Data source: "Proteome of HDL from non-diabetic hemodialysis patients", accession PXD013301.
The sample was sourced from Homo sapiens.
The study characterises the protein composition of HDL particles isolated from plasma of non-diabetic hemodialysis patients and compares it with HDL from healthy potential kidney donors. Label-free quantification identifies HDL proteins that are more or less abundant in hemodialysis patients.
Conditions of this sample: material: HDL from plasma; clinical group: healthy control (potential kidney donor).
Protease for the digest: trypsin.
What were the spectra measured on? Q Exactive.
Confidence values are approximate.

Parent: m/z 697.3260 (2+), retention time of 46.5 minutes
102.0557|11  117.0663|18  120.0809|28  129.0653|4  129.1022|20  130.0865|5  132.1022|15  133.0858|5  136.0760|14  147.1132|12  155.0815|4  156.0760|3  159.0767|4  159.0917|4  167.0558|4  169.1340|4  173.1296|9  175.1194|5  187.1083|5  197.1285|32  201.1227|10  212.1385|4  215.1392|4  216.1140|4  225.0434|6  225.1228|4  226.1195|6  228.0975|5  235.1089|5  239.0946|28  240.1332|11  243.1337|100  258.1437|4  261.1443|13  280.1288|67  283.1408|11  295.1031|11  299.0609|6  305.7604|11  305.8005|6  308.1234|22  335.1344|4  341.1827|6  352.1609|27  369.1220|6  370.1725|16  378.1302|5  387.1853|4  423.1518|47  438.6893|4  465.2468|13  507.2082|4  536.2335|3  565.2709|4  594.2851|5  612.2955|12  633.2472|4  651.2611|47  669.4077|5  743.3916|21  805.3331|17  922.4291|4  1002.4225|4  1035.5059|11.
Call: (cam)-SYDLDPGAGSLEI [75%]
Observed mass: 1392.637 Da
Ion assignments:
132.1022: y1
261.1443: y2
743.3916: y8
308.1234: b2
423.1518: b3
536.2335: b4
651.2611: b5
805.3331: b7
243.1337: y2-H2O
633.2472: b5-H2O
1002.4225: b10-H2O
117.0663: a1
280.1288: a2
129.0653: int. GA
155.0815: int. PG
173.1296: int. SL-CO
201.1227: int. SL
226.1195: int. PGA
240.1332: int. GSL-H2O
258.1437: int. GSL
283.1408: int. PGAG
370.1725: int. PGAGS
387.1853: int. GSLE
507.2082: int. YDLD
102.0557: Imm-E
136.0760: Imm-Y